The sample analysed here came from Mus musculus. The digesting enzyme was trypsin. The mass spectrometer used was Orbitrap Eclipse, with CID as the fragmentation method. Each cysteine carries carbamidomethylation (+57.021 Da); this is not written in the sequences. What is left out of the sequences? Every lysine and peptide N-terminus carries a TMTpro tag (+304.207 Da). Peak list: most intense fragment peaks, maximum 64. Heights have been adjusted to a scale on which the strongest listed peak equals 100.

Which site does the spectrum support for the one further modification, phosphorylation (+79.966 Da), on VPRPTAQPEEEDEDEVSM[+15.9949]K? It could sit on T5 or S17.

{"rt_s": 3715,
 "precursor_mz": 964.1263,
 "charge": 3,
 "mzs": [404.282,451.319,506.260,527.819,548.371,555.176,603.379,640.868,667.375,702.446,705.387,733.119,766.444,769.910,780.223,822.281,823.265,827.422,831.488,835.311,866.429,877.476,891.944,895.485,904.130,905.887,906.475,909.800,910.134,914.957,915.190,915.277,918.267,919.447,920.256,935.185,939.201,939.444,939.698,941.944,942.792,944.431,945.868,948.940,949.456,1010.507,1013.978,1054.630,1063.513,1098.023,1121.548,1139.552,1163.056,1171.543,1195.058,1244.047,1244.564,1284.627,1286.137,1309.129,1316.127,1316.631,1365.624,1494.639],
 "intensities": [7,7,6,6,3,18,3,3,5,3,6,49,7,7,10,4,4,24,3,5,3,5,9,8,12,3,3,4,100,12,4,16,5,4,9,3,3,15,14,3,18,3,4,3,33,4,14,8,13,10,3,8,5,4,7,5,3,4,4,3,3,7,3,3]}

A fit to b12²⁺ at 827.422, b14²⁺ at 949.456 and b15²⁺ at 1013.978 is obtained with S17 and not with T5. The site is S17, that is, VPRPTAQPEEEDEDEVS[+79.9663]M[+15.9949]K.

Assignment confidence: very high
Fragment ions: 949.456 (b14²⁺) | 827.422 (b12²⁺) | 942.792 (p-CH4SO³⁺) | 1013.978 (b15²⁺) | 1063.513 (b16²⁺) | 1098.023 (b17-H3PO4²⁺) | 891.944 (b13²⁺) | 895.485 (y5-H3PO4) | 1139.552 (y7-H3PO4) | 1054.630 (b7) | 451.319 (y1) | 1195.058 (y18-H3PO4²⁺) | 769.910 (b11²⁺) | 766.444 (y4-H3PO4) | 404.282 (b1) | 705.387 (b10²⁺) | 527.819 (b7²⁺) | 1244.047 (y18²⁺) | 667.375 (y3-H3PO4) | 1010.507 (y6-H3PO4) | 1171.543 (b18-H3PO4²⁺) | 640.868 (b9²⁺)